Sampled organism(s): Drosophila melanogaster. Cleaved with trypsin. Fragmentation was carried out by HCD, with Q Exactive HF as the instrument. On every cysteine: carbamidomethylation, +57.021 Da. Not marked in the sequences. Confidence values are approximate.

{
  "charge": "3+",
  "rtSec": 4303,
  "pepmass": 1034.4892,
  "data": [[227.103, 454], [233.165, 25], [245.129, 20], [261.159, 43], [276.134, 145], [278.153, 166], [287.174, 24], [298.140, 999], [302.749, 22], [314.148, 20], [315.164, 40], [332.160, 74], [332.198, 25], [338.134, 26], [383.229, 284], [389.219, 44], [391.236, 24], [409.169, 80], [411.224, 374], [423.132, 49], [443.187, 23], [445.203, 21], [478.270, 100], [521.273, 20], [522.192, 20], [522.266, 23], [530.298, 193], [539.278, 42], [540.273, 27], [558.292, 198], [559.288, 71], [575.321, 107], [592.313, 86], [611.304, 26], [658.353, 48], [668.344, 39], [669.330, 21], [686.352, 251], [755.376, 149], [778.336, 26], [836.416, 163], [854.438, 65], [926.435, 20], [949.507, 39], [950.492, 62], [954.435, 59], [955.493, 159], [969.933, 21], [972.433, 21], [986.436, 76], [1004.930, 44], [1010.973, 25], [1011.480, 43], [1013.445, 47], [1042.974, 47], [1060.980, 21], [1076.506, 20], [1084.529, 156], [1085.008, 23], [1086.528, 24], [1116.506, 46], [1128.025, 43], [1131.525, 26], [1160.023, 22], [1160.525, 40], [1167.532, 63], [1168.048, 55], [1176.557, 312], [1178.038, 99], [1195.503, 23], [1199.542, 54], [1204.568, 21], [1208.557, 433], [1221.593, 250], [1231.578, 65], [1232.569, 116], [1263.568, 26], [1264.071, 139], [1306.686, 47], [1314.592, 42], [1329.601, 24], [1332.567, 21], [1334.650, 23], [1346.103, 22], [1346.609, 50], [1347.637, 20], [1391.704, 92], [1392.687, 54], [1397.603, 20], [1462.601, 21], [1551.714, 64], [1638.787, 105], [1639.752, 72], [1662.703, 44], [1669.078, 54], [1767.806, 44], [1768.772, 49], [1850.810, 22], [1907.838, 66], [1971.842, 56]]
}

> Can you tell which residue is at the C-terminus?
Lysine, K.

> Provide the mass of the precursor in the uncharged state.
Applying (m/z − 1.00728) × 3 yields 3100.446 Da.

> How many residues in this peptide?
It contains 27 residues.

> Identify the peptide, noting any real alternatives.
1. PEALFQPSFLGM[Oxidation]ESCGIHETVYNSIMK: very high, 99%

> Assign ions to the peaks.
b2+ (227.103) | internal-LF-CO (233.165) | internal-LF (261.159) | internal-FQ (276.134) | y2+ (278.153) | b3+ (298.140) | internal-PSF-H2O (314.148) | internal-NSI (315.164) | internal-PSF (332.160) | internal-ALF (332.198) | a4+ (383.229) | internal-LFQ (389.219) | y3+ (391.236) | b4+ (411.224) | y4+ (478.270) | a5+ (530.298) | b5-H2O+ (540.273) | b5+ (558.292) | y5+ (592.313) | y10++ (611.304) | a6+ (658.353) | b6-H2O+ (668.344) | b6-NH3+ (669.330) | b6+ (686.352) | y6+ (755.376) | y7+ (854.438) | y17-CH4SO++ (954.435) | y8+ (955.493) | y17++ (986.436) | y18-CH4SO++ (1010.973) | y18-CH4SO++ iso1 (1011.480) | y18++ (1042.974) | y9+ (1084.529) | y19++ (1116.506) | y20-CH4SO++ (1128.025) | y20++ (1160.023) | y20++ iso1 (1160.525) | y21-CH4SO++ (1176.557) | y21-H2O++ (1199.542) | y10-NH3+ (1204.568) | y21++ (1208.557) | y10+ (1221.593) | y22-H2O++ (1263.568) | y22-NH3++ (1264.071) | b12+ (1334.650) | y23++ (1346.103) | y23++ iso1 (1346.609) | y12+ (1391.704) | y13+ (1551.714) | y14+ (1638.787) | y17+ (1971.842)

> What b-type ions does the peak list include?
b2, b3, b4, b5, b6 and b12.